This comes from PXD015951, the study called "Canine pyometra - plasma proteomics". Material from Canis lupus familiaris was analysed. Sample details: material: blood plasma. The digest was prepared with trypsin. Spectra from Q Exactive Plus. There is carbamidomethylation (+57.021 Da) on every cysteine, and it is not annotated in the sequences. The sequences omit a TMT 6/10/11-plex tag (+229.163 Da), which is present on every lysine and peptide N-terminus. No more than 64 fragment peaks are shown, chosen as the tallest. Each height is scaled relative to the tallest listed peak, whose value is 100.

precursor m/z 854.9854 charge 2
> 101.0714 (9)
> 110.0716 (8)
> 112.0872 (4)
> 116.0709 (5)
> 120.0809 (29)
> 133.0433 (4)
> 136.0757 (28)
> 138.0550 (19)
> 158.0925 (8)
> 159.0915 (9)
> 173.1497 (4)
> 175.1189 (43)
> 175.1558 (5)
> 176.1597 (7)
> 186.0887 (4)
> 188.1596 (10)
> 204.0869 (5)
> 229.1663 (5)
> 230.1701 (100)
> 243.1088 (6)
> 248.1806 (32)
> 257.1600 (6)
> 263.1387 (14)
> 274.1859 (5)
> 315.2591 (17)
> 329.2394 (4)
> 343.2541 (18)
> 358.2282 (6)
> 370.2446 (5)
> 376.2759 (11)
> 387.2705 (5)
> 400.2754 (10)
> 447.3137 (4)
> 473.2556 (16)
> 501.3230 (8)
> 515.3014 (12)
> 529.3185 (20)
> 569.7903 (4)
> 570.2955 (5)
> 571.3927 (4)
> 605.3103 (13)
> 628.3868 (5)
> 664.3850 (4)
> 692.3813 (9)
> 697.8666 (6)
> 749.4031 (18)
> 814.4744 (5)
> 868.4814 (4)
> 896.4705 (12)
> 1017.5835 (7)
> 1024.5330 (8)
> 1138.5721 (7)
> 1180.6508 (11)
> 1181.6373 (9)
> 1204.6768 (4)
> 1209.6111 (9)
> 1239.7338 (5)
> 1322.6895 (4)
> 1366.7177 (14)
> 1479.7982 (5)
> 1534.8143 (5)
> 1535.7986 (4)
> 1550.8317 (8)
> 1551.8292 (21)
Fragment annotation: 175.1189 -> y1 +R, 274.1859 -> y2 +V, 387.2705 -> y3 +L, 571.3927 -> y5 +AL, 1017.5835 -> y9, 1180.6508 -> y10 +Y, 1366.7177 -> y12 +GE, 343.2541 -> b1 +L, 400.2754 -> b2 +G, 529.3185 -> b3 +E, 692.3813 -> b4 +Y, 749.4031 -> b5 +G, 896.4705 -> b6 +F, 1024.5330 -> b7 +Q, 1138.5721 -> b8 +N, 1209.6111 -> b9 +A, 1322.6895 -> b10 +L, 158.0925 -> y1-NH3, 257.1600 -> y2-NH3, 370.2446 -> y3-NH3, 315.2591 -> a1, 501.3230 -> a3, 664.3850 -> a4, 868.4814 -> a6, 186.0887 -> int. NA, 243.1088 -> int. QN, 101.0714 -> Q immonium, 112.0872 -> R-NH3 immonium, 120.0809 -> F immonium, 136.0757 -> Y immonium, 230.1701 -> whole tag
Candidate peptides:
1) LGEYGFQNALLVR | medium, 80%
2) LGEYGFQNALIVR | very low, 20%
The sequence fits with Ile and with Leu.
Observed mass: 1707.956 Da